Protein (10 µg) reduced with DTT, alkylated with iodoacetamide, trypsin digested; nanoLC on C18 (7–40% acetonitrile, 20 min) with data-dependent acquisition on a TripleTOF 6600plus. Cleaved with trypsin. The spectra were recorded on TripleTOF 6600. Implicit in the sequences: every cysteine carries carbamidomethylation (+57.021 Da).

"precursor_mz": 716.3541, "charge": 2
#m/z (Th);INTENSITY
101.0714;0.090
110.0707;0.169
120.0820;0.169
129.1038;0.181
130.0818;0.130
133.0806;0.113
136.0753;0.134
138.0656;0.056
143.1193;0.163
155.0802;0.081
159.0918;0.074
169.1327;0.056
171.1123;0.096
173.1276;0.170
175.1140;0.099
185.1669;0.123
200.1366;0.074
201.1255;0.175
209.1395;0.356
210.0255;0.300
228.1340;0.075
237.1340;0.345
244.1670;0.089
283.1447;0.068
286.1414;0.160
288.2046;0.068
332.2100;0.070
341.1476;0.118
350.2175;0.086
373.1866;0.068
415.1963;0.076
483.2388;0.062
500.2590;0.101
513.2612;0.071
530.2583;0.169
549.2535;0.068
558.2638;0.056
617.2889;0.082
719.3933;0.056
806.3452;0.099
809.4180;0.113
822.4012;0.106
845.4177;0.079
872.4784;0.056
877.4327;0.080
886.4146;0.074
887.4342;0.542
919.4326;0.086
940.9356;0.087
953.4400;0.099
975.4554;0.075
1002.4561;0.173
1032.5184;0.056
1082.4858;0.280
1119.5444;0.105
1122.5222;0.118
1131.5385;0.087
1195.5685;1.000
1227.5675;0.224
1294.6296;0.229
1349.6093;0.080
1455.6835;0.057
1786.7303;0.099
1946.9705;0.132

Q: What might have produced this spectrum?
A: HVLEMFEEELR
Match confidence: very high

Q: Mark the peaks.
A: 288.20 (y2); 822.40 (y6); 953.44 (y7); 1082.49 (y8); 1195.57 (y9); 1294.63 (y10); 237.13 (b2); 350.22 (b3); 886.41 (b7); 332.21 (b3-H2O); 209.14 (a2); 110.07 (imm. H); 120.08 (imm. F)

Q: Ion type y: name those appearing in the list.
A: y2, y6, y7, y8, y9 and y10.

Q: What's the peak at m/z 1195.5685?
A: At m/z 1195.5685 the ion is y9, which denotes the last 9 residues (LEMFEEELR), charge 1+.

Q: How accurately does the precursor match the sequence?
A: Theoretical m/z = 716.3505, thus error = +5.1 ppm.

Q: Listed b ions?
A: b2, b3 and b7.